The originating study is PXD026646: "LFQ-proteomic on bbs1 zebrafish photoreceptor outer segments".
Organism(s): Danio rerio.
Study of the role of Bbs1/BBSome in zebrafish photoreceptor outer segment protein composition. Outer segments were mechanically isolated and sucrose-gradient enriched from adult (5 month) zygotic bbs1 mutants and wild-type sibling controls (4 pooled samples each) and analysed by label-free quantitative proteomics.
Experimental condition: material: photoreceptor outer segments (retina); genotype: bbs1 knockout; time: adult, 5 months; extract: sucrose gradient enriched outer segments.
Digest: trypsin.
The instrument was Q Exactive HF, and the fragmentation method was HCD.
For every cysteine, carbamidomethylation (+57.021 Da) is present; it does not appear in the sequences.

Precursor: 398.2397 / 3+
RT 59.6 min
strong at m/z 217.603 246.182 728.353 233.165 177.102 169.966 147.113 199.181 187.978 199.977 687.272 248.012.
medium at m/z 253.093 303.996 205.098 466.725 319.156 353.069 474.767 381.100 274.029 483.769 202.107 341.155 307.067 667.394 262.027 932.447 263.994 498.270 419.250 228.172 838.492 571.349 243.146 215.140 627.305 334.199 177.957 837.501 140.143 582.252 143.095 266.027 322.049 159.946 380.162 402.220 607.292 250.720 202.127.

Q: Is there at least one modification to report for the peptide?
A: Negative.

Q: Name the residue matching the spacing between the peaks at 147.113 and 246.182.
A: The gap equals 99.069 and corresponds to valine (V), which has a residue mass of 99.068.

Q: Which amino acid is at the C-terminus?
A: Lysine, K.

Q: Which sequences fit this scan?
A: ILEGLHNLGVK (98%)

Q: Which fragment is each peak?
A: 147.113 [y1] | 199.181 [a2] | 228.172 [y2-H2O] | 246.182 [y2] | 334.199 [y6++] | 419.250 [y8++] | 474.767 [y9-H2O++] | 483.769 [y9++] | 667.394 [y6] | 837.501 [y8]

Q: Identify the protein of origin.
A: UDP-glucose ceramide glucosyltransferase-like 1 (uggt2, E7F6G9), residues 395 to 405.

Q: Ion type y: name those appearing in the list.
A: y1, y2, y6, y8 and y9.